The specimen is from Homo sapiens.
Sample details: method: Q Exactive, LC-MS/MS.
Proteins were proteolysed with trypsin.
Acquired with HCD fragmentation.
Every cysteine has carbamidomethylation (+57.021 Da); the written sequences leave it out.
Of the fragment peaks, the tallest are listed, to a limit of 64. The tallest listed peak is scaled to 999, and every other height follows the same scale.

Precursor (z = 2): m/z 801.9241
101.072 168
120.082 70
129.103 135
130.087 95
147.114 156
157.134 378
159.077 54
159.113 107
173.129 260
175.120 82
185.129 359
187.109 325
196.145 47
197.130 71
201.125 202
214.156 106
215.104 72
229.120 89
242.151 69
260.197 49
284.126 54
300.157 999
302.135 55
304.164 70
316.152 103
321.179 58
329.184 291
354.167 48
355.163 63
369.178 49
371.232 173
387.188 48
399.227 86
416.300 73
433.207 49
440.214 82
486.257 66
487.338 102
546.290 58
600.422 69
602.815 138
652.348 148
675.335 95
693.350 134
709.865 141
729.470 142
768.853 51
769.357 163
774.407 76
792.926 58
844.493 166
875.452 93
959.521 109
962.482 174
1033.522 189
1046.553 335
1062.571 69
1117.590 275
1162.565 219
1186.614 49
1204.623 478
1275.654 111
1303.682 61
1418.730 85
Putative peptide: ALDVSASDDEIARLK
P(correct): 0.99
Modifications: none
Theoretical neutral mass: 1601.8261 Da
Cleavages seen: 13 of 14
Organism: Homo sapiens
Peaks accounted for:
- b(3), 300.157
- y(11), 1204.623
- a(2), 157.134
- b(2), 185.129
- y(9), 1046.553
- VS internal, 187.109
- y(10), 1117.590
- LD-CO internal, 201.125
- a(4), 371.232
- y(7), 844.493
- y(1), 147.114
- y(12)^2, 652.348
- y(6), 729.470
- y(13)^2, 709.865
- y(11)^2, 602.815
- y(1)-H2O, 129.103
- y(8), 959.521
- VS-CO internal, 159.113
- y(4), 487.338
- y(1)-NH3, 130.087
- LD internal, 229.120
- b(4), 399.227
- y(13), 1418.730
- y(3), 416.300
- DV internal, 215.104
- y(5), 600.422
- b(5), 486.257
- y(12), 1303.682
- prec-H2O^2, 792.926
- DVS internal, 302.135
- SA internal, 159.077
- DVS-H2O internal, 284.126
- y(11)-H2O, 1186.614
- y(2), 260.197